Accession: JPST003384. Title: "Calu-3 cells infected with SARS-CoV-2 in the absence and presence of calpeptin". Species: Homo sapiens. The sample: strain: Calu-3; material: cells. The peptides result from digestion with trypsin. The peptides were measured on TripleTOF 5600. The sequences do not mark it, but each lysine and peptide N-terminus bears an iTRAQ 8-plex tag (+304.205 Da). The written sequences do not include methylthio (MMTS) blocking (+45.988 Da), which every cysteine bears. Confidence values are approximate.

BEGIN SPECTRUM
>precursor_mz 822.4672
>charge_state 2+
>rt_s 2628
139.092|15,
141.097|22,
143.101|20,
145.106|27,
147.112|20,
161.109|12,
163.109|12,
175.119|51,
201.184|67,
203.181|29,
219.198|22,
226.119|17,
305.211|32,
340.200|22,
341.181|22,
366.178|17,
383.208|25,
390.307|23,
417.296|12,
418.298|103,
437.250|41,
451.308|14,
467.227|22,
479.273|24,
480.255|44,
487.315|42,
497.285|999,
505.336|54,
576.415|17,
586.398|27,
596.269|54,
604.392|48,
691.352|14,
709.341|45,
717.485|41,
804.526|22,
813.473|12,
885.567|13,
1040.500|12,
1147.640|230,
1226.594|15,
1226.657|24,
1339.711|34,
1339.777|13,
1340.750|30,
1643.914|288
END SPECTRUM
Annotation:
y(1)+: 175.119
y(4)+: 497.285
y(11)+: 1226.657
b(1)+: 418.298
b(2)+: 505.336
b(3)+: 604.392
b(4)+: 717.485
b(5)+: 804.526
b(8)+: 1147.640
y(3)-NH3+: 383.208
y(4)-H2O+: 479.273
y(4)-NH3+: 480.255
b(2)-H2O+: 487.315
b(6)-H2O+: 885.567
a(1)+: 390.307
precursor-H2O++: 813.473
int PQ: 226.119
Plausible peptides:
#1 LSVISVEDPPQR | 99%
Elemental formula: C65[13C]7H122N19[15N]O23 | Theoretical neutral mass: 1642.9197 Da | Error: +0.1 ppm | Matched intensity: 65% | Bonds covered: 7 of 11 | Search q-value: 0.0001 | From protein: Electron transfer flavoprotein subunit beta (ETFB, P38117) | Position in protein: 222-233 | Taxon: Homo sapiens | Stretches of unproven order: V6-D8, P9-Q11